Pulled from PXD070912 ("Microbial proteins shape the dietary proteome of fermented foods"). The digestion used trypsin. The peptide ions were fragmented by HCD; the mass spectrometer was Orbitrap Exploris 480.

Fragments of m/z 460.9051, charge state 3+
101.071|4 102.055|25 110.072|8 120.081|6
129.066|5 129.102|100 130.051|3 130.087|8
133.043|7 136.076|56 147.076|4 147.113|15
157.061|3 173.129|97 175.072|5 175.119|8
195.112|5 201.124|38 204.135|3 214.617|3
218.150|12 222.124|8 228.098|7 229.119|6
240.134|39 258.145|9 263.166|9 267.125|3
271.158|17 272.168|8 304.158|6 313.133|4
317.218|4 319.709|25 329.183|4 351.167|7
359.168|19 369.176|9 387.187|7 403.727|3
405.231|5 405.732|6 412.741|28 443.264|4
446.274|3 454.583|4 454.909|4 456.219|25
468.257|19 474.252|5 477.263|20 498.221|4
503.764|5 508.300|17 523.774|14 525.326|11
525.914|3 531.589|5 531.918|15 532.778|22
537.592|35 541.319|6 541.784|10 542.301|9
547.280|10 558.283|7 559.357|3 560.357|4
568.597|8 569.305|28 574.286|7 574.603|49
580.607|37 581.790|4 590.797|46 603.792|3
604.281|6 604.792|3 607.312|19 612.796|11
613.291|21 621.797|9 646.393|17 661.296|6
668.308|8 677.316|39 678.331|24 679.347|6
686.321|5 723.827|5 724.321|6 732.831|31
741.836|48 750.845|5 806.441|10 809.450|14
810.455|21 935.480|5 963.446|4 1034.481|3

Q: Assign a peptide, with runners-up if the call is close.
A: SLSSAEKAPYEAK
Reliability: 0.99

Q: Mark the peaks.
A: 102.055 = imm E; 129.102 = y1-H2O; 130.087 = y1-NH3; 136.076 = imm Y; 147.113 = y1; 173.129 = a2; 201.124 = b2; 218.150 = y2; 304.158 = y5(2+); 329.183 = y3-H2O; 403.727 = y7(2+); 503.764 = y9(2+); 547.280 = y10(2+); 581.790 = y11-H2O(2+); 590.797 = y11(2+); 607.312 = y5; 806.441 = y7; 935.480 = y8
Probably co-isolated: SRDPIYSNKLGK/3 at m/z 459.92, with 204.135 = y2; 317.218 = y3; 359.168 = b3; 456.219 = b4; 559.357 = y5; 569.305 = b5; 646.393 = y6; 809.450 = y7